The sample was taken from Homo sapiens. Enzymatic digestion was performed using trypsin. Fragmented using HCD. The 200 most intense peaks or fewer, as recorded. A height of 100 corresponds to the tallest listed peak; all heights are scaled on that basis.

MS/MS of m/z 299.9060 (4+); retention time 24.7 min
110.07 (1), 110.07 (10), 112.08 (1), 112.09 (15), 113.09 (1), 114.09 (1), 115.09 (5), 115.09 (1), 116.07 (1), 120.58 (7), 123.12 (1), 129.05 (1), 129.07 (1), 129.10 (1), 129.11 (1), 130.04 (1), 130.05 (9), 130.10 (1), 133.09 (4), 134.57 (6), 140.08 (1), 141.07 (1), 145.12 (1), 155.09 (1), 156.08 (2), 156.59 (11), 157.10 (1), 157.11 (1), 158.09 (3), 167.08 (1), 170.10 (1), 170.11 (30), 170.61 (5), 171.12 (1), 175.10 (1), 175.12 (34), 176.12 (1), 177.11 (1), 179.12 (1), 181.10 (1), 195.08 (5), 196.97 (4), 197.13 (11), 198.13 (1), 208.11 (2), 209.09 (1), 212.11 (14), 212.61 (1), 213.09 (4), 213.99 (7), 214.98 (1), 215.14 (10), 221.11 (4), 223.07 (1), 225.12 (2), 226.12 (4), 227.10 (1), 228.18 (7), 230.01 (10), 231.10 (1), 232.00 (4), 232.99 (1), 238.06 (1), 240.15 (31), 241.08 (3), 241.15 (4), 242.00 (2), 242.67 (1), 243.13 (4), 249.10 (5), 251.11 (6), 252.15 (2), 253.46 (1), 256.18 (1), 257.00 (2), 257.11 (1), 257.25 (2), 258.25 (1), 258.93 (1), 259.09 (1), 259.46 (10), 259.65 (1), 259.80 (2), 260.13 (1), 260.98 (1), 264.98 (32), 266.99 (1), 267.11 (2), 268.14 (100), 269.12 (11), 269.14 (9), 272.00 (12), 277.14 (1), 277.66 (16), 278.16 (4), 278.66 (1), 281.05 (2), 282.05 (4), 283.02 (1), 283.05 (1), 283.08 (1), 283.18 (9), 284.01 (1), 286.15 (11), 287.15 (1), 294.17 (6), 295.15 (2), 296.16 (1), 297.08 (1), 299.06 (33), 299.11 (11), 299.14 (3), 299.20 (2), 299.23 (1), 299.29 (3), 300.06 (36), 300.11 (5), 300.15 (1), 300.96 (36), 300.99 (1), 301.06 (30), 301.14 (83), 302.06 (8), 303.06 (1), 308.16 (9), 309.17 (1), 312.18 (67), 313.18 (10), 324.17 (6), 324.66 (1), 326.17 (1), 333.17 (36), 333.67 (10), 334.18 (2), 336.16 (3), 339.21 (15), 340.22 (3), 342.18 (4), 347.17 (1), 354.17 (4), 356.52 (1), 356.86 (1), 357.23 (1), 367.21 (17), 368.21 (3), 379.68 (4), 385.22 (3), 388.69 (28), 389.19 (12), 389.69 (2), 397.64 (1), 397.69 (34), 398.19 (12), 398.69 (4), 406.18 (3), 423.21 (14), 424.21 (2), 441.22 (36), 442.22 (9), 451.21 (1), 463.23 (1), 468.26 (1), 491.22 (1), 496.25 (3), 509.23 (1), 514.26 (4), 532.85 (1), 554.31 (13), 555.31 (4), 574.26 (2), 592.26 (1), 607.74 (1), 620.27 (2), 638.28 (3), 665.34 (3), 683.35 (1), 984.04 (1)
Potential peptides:
1) ERVEELEHR (prob. 99%)
Monoisotopic mass: 1195.5945 Da
Bonds covered: 8 of 8
Taxon: Homo sapiens
Measured neutral mass: 1195.595 Da
Residues the ladder does not order: none
Fragment ions: 110.07 -> Imm-H; 112.09 -> Imm-R-NH3; 113.09 -> Imm-R-NH3 isotope; 129.11 -> Imm-R; 134.57 -> b2-H2O^2; 156.59 -> y2^2; 157.10 -> y2^2 isotope; 157.11 -> y1-H2O; 158.09 -> y1-NH3; 175.12 -> y1; 176.12 -> y1 isotope; 212.11 -> y3-H2O^2; 212.61 -> y3-H2O^2 isotope; 215.14 -> int. EL-CO; 221.11 -> y3^2; 225.12 -> int. EL-H2O; 228.18 -> int. RV-CO; 231.10 -> int. EE-CO; 241.08 -> int. EE-H2O; 243.13 -> int. EL; 249.10 -> int. EH-H2O; 256.18 -> int. RV; 259.09 -> int. EE; 267.11 -> int. EH; 268.14 -> b2-H2O; 269.12 -> b2-NH3; 269.14 -> b2-H2O isotope; 277.66 -> y4^2; 278.16 -> y4^2 isotope; 278.66 -> y4^2 2nd isotope; 286.15 -> b2; 287.15 -> b2 isotope; 294.17 -> y2-H2O; 295.15 -> y2-NH3; 312.18 -> y2; 313.18 -> y2 isotope; 333.17 -> y5-H2O^2; 333.67 -> y5-H2O^2 isotope; 334.18 -> y5-H2O^2 2nd isotope; 342.18 -> y5^2; 356.52 -> y8^3; 356.86 -> y8^3 isotope; 357.23 -> a3; 367.21 -> b3-H2O; 368.21 -> b3-H2O isotope; 385.22 -> b3; 397.69 -> y6-H2O^2; 398.19 -> y6-H2O^2 isotope; 398.69 -> y6-H2O^2 2nd isotope; 423.21 -> y3-H2O; 441.22 -> y3; 442.22 -> y3 isotope; 496.25 -> b4-H2O; 509.23 -> int. ELEH; 514.26 -> b4; 554.31 -> y4; 555.31 -> y4 isotope; 665.34 -> y5-H2O; 683.35 -> y5